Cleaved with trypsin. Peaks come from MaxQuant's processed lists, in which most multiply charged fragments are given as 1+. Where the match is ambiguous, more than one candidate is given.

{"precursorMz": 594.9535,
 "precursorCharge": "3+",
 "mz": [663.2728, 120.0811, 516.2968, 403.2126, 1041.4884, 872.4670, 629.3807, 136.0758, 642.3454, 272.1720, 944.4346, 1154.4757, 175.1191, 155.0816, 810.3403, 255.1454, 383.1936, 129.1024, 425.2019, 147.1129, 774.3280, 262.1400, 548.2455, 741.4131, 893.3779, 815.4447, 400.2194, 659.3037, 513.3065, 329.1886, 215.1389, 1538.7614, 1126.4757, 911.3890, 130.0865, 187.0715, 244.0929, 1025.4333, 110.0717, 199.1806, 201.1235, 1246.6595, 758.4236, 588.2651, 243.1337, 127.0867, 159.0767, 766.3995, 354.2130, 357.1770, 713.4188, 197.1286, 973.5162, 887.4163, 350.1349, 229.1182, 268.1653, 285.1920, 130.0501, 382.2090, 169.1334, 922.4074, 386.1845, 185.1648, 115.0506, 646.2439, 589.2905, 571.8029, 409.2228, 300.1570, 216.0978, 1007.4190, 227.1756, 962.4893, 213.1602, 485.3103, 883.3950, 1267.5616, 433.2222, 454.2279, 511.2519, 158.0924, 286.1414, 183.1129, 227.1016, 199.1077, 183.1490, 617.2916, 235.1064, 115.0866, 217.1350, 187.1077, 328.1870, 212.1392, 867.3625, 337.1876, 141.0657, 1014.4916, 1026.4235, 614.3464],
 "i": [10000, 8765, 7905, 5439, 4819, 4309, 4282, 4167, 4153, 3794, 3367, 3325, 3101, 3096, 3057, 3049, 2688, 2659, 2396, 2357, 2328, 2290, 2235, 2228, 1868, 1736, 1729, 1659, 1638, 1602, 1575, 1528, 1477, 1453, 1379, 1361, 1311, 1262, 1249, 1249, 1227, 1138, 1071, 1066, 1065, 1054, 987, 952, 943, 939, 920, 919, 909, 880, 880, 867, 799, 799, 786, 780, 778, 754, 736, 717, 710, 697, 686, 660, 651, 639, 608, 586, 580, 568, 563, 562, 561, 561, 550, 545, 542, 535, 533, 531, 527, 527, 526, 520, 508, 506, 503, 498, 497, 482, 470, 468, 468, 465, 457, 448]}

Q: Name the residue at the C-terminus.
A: Arginine, symbol R.

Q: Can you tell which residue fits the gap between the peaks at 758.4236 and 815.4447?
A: The spacing of 57.0211 matches glycine (G), whose residue mass is 57.0215.

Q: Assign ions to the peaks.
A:
* 175.1191 = y1
* 272.1720 = y2
* 403.2126 = y3
* 516.2968 = y4
* 629.3807 = y5
* 758.4236 = y6
* 815.4447 = y7
* 872.4670 = y8
* 973.5162 = y9
* 433.2222 = b3
* 548.2455 = b4
* 663.2728 = b5
* 810.3403 = b6
* 911.3890 = b7
* 1025.4333 = b9
* 1154.4757 = b10
* 1267.5616 = b11
* 158.0924 = y1-NH3
* 255.1454 = y2-NH3
* 386.1845 = y3-NH3
* 646.2439 = b5-NH3
* 893.3779 = b7-H2O
* 1007.4190 = b9-H2O
* 883.3950 = a7
* 1126.4757 = a10
* 115.0506 = int(GG)
* 141.0657 = int(TG-H2O)
* 159.0767 = int(TG)
* 187.0715 = int(GE)
* 199.1806 = int(LI-CO)
* 215.1389 = int(EL-CO)
* 216.0978 = int(TGG)
* 227.1756 = int(LI)
* 243.1337 = int(EL)
* 244.0929 = int(GGE)
* 300.1570 = int(GEL)
* 357.1770 = int(GGEL)
* 120.0811 = immonium F

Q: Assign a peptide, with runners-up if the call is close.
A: {"RFEDDFTGGELIMPR": "confident"}

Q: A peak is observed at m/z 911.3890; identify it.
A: At m/z 911.3890: b7, corresponding to the first 7 residues (RFEDDFT), charge 1+.